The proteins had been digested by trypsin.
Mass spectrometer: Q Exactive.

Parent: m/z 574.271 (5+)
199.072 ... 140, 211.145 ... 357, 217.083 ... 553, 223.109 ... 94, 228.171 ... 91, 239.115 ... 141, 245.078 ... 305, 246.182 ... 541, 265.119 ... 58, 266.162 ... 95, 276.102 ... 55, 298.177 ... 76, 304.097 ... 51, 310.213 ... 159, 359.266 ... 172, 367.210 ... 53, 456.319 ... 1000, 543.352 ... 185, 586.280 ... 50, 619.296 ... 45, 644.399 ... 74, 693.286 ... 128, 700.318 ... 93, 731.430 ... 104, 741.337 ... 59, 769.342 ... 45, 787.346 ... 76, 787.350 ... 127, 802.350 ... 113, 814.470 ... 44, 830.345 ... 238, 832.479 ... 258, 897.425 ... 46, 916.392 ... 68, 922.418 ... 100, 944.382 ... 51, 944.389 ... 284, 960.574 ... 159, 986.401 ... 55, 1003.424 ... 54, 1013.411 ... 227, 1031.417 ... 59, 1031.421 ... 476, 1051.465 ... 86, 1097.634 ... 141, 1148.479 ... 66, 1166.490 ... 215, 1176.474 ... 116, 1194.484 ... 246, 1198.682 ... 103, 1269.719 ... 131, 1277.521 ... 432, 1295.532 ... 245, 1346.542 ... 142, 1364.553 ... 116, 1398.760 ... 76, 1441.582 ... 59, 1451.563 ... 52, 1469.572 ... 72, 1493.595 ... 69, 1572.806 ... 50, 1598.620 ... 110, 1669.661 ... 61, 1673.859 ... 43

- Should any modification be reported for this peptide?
  Yes. What should be reported: propionamide on C11.

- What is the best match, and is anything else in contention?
  * DEYERHNSYTC(+71.04)EATHKTSTSPIVK [90%]

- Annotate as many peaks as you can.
  y2	246.182
y3	359.266
y4	456.319
y5	543.352
y6	644.399
y7	731.430
y8	832.479
y9	960.574
y10	1097.634
y11	1198.682
y12	1269.719
y13	1398.760
y14	1572.806
y15	1673.859
b2	245.078
b5	693.286
b6	830.345
b7	944.389
b8	1031.417
b9	1194.484
b10	1295.532
b11	1469.572
b12	1598.620
b13	1669.661
y2-H2O	228.171
y8-H2O	814.470
b8-H2O	1013.411
b9-H2O	1176.474
b10-H2O	1277.521
b11-H2O	1451.563
a2	217.083
a6	802.350
a7	916.392
a8	1003.424
a9	1166.490
a11	1441.582
internal-PI	211.145
internal-TH	239.115
internal-YT	265.119
internal-HK	266.162
internal-TC(+71.04)	276.102
internal-SPI	298.177
internal-C(+71.04)E	304.097
internal-PIV	310.213
internal-THK	367.210

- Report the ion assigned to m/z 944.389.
  m/z: 944.389 | Ion: b7 | Description: the first 7 residues (DEYERHN), charge 1+